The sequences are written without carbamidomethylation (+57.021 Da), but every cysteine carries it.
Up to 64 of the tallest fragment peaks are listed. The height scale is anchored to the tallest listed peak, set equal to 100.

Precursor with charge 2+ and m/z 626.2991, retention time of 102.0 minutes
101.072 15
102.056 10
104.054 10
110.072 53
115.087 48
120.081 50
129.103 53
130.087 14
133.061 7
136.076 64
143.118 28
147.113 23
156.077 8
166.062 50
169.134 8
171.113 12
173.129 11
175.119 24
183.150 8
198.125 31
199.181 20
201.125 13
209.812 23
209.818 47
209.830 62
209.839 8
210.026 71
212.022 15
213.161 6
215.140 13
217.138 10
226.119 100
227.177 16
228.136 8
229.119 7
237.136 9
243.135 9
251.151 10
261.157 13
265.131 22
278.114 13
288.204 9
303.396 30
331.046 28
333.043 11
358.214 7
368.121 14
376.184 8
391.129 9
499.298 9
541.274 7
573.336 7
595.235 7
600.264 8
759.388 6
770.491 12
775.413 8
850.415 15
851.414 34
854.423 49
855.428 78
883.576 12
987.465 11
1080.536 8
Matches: {"(fo)-HVFMGYIDNK": "70%"}
Precursor neutral mass: 1250.584 Da
Assignments: 147.113 = y_1, 261.157 = y_2, 376.184 = y_3, 987.465 = y_8, 166.062 = b_1, 265.131 = b_2, 600.264 = b_5, 129.103 = y_1-H2O, 130.087 = y_1-NH3, 237.136 = a_2, 104.054 = M immonium, 110.072 = H immonium, 120.081 = F immonium, 136.076 = Y immonium

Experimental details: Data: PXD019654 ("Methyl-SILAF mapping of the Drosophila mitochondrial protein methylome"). The specimen is from Drosophila melanogaster. The study maps mitochondrial protein methylation in Drosophila larvae using stable isotope labelling of amino acids in flies (methyl-SILAF) on holidic food. These runs appear to test whether folate species contribute methyl groups to proteins: larvae were fed heavy-labelled serine and total lysates were compared with a background run. The peptides result from digestion with trypsin. Dissociation method: HCD.